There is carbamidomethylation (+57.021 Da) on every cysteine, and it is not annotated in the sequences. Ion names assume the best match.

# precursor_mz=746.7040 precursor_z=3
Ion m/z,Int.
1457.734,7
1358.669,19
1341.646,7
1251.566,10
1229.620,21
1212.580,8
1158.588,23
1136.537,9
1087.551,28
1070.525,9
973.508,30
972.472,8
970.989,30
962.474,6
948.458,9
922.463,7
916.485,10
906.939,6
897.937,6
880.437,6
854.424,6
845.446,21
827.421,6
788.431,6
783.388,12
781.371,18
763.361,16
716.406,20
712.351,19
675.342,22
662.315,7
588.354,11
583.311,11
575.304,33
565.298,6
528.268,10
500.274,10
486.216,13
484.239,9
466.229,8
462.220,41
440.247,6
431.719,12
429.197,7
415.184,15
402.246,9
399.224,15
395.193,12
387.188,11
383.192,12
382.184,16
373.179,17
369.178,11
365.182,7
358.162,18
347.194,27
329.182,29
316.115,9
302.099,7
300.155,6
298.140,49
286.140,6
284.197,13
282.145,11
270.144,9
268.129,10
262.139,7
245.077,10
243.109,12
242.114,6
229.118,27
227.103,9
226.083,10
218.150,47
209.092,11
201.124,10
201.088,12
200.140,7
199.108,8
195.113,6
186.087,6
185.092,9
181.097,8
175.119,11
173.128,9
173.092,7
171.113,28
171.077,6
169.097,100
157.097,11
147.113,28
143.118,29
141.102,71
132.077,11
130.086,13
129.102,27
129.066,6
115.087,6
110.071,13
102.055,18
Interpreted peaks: y1 147.113, y2 262.139, y6 716.406, y7 845.446, y8 916.485, y9 973.508, y10 1087.551, y11 1158.588, y12 1229.620, y13 1358.669, y14 1457.734, y18²⁺ 922.463, y19²⁺ 970.989, b2 169.097, b3 298.140, b4 395.193, b8 781.371, b9 880.437, y1-H2O 129.102, y1-NH3 130.086, y10-NH3 1070.525, y13-NH3 1341.646, y19-NH3²⁺ 962.474, b7-H2O 662.315, b8-H2O 763.361, a2 141.102, a3 270.144, internal GA 129.066, internal PS-CO 157.097, internal AE-CO 173.092, internal TV-CO 173.128, internal PS 185.092, internal AN 186.087, internal PP 195.113, internal EP-CO 199.108, internal AE 201.088, internal TV 201.124, internal EP-H2O 209.092, internal EP 227.103, internal VE 229.118, internal ANG 243.109, internal PST-H2O 268.129, internal PPS 282.145, internal PST 286.140, internal VEA 300.155, internal PPST 383.192, internal PSTT 387.188, internal PPSTT 484.239, internal PPSTTV 583.311, imm(E) 102.055
Ranking: {"PAEPPSTTVEAANGAEQARVDK": "near certain, 99%"}
Elemental formula: C93H152N28O36 | Calculated mass: 2237.0924 Da | Error: -1.0 ppm | Matched intensity: 56% | Bond coverage: 14 of 21 | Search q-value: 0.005 | From protein: Smoothelin (Smtn, Q921U8) | Protein positions: 547-568 | Organism: Mus musculus | Order not shown by the fragments: P1-A2, P5-T8, Q17-V20

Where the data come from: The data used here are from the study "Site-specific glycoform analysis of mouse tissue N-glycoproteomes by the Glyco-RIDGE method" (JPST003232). In terms of species, the sample is from Mus musculus. Conditions of this sample: material: stomach. Enzymatic digestion was performed using trypsin. The instrument was LTQ Orbitrap Velos.